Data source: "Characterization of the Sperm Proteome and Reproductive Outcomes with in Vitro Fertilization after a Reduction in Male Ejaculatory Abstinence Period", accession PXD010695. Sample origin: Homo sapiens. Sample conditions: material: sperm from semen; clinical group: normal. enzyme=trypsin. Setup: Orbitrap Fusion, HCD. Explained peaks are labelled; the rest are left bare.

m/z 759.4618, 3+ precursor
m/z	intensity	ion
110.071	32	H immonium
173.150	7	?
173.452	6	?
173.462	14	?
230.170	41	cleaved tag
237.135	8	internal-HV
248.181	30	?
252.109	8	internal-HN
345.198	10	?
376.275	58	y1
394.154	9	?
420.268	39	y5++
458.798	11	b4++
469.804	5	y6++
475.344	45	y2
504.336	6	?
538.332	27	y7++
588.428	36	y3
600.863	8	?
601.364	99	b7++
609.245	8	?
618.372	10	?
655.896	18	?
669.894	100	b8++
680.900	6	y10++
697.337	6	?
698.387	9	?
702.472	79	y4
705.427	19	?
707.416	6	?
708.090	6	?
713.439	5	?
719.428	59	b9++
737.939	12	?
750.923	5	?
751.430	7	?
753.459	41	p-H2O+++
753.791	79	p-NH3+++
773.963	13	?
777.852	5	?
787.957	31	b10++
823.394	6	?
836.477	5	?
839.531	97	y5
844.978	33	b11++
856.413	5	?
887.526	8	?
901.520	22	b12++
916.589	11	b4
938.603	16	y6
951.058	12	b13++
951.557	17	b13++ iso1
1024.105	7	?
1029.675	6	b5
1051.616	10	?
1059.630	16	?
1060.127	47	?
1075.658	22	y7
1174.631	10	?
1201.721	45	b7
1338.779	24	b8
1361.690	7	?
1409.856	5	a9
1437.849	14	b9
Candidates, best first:
- (tmt)-SIK(tmt)ELGDHVHNLVK(tmt) (99%)
Modified residues: a TMT 6/10/11-plex tag on the N-terminus, a TMT 6/10/11-plex tag on K3 and a TMT 6/10/11-plex tag on K14; Precursor mass error: +0.7 ppm; Share of listed intensity explained: 77%; Bonds covered: 9 of 13; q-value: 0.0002; From protein: Ferritin, mitochondrial (FTMT, Q8N4E7); Species: Homo sapiens; Neutral mass: 2275.364 Da; Stretches of unproven order: S1-E4, G6-D7